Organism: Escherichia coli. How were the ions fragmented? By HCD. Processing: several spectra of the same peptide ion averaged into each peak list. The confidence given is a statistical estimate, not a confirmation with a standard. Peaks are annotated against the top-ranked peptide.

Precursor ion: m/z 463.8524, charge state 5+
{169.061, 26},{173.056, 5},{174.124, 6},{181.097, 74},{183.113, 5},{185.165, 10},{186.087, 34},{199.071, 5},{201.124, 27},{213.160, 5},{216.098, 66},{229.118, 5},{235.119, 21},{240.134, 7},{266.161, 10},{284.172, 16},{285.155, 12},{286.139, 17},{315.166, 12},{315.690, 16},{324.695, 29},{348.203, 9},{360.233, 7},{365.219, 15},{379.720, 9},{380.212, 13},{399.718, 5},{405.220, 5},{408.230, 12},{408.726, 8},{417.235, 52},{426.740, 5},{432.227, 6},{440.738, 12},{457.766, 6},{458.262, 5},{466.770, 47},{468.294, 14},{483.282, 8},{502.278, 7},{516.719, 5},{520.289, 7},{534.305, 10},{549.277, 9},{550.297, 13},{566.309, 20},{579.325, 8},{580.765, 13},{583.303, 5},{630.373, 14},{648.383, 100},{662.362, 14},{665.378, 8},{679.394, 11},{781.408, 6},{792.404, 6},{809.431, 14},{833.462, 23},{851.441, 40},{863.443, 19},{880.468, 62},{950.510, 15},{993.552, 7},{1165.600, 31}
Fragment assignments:
y2: 284.172
y4: 468.294
b2: 216.098
b3: 315.166
b5: 549.277
b6: 662.362
b7: 809.431
b7++: 405.220
b8: 880.468
b8++: 440.738
b9: 993.552
b11: 1165.600
b11++: 583.303
y2-H2O: 266.161
b2-NH3: 199.071
b7-NH3: 792.404
b8-NH3: 863.443
b8-NH3++: 432.227
int VGQ: 285.155
int IGD: 286.139
int PHI: 348.203
int PHIFA: 566.309
int PHIFAI: 679.394
Proposed peptide: TNVPHIFAIGDIVGQPM(cam)LAHK, probability 0.99
Modifications: carbamidomethylation on M17
Matched intensity: 34%
Bonds covered: 10 of 20
From protein: Dihydrolipoyl dehydrogenase (lpdA, P0A9P0)
Position in protein: 303-323